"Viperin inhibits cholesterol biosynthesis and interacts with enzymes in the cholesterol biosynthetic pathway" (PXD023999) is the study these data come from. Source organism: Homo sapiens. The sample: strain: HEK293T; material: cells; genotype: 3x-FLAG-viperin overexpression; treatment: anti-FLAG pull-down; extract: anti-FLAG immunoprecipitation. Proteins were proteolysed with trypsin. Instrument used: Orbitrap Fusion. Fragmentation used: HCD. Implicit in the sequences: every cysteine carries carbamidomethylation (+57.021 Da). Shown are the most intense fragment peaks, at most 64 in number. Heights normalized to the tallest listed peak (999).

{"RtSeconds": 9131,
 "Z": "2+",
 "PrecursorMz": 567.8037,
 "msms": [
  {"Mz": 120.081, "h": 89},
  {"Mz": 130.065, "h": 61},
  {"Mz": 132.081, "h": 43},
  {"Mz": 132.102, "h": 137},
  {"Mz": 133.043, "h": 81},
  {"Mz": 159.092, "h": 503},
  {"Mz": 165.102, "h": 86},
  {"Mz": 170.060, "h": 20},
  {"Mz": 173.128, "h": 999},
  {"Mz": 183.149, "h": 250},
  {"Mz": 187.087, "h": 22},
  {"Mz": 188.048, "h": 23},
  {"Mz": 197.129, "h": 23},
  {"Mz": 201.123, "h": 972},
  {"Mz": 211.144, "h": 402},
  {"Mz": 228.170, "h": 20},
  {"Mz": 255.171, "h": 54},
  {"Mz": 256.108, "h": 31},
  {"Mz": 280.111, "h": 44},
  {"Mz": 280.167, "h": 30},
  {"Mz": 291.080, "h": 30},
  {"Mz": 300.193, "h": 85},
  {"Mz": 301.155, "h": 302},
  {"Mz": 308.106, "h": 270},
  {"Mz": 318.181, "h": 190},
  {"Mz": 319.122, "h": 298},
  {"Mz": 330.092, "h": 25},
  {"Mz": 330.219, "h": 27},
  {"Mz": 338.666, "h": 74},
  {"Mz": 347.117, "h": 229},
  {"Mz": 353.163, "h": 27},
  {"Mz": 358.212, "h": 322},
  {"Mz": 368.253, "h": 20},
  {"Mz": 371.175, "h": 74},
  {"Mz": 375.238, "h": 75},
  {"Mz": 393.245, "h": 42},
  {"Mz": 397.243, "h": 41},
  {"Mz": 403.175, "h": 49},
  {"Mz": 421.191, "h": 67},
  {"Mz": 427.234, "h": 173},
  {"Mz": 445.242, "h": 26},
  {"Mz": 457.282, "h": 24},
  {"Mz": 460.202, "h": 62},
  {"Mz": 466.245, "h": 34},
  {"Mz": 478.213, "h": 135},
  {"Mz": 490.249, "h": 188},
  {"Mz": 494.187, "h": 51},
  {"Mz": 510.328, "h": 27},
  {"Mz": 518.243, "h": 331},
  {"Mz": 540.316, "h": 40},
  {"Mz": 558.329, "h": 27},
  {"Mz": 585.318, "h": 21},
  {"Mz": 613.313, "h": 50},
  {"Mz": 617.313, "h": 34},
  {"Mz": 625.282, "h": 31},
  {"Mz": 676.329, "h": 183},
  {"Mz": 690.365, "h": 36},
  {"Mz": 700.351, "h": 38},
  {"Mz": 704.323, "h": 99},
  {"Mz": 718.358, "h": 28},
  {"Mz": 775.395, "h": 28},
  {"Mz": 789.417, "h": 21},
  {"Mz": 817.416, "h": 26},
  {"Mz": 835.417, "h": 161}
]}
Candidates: {"SLVPLFCWL": 0.99}
Mods: only the fixed ones | Molecular formula: C56H83N11O12S | Precursor error: -1.3 ppm | Explained intensity: 74% | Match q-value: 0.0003 | Protein match: S-adenosylmethionine-dependent nucleotide dehydratase RSAD2 (RSAD2, Q8WXG1) | Residues: 27-35 | Species: Homo sapiens | Peptide ends: one end was not made by the enzyme | Stretches of unproven order: S1-L2
Matched peaks:
173.128,a2
201.123,b2
159.092,imm. W
211.144,int. PL
518.243,int. PLFC
358.212,int. PLF
319.122,int. CW-CO
308.106,int. FC
183.149,int. PL-CO
347.117,int. CW
318.181,y2
835.417,y6
132.102,y1
478.213,y3
704.323,int. PLFCW
120.081,imm. F
300.193,b3
133.043,imm. C(cam)
421.191,int. LFC
460.202,y3-H2O
494.187,int. FCW
280.111,int. FC-CO
397.243,b4
625.282,y4
510.328,b5
457.282,int. VPLF
197.129,int. VP